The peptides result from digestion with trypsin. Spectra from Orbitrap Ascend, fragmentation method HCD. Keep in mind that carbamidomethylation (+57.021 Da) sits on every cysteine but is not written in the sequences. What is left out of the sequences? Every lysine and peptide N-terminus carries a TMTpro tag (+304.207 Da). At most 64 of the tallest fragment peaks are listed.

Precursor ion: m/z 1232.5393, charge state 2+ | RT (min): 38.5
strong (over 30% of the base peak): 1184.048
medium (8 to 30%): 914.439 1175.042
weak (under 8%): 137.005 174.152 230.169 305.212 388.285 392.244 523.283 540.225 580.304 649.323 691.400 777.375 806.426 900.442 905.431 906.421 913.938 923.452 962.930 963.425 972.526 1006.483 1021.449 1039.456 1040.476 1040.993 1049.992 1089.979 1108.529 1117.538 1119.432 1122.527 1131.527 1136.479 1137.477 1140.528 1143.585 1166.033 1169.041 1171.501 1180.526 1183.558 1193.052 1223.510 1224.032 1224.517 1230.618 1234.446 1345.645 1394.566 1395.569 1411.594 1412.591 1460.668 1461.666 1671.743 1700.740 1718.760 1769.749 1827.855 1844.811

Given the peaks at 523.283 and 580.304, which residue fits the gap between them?
gap=57.021; residue=glycine (G); residue mass=57.021

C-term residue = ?
Serine, symbol S.

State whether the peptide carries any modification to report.
Yes, the peptide carries phosphorylation on S4.

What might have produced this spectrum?
SMGS[Phospho]QEDDSGNKPSSYS [very high]

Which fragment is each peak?
540.23 -> y5, 972.53 -> y6, 1143.59 -> y8, 1230.62 -> y9, 1345.65 -> y10, 1460.67 -> y11, 392.24 -> b1, 523.28 -> b2, 580.30 -> b3, 1119.43 -> b7, 1234.45 -> b8, 962.93 -> b12++, 1700.74 -> y13-NH3, 649.32 -> b4-H3PO4, 777.38 -> b5-H3PO4, 906.42 -> b6-H3PO4, 1021.45 -> b7-H3PO4, 1136.48 -> b8-H3PO4, 1223.51 -> b9-H3PO4, 1394.57 -> b11-H3PO4, 913.94 -> b12-H3PO4++, 1089.98 -> b15-NH3++, 1171.50 -> b16-NH3++, 1183.56 -> prec-H3PO4++, 1224.03 -> prec-NH3++, 691.40 -> SGNK internal, 305.21 -> tag ion, 963.43 -> b12++ isotope, 1137.48 -> b8-H3PO4 isotope, 1395.57 -> b11-H3PO4 isotope, 1461.67 -> y11 isotope

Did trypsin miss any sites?
The peptide contains none.

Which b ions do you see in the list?
b1, b2, b3, b7, b8 and b12.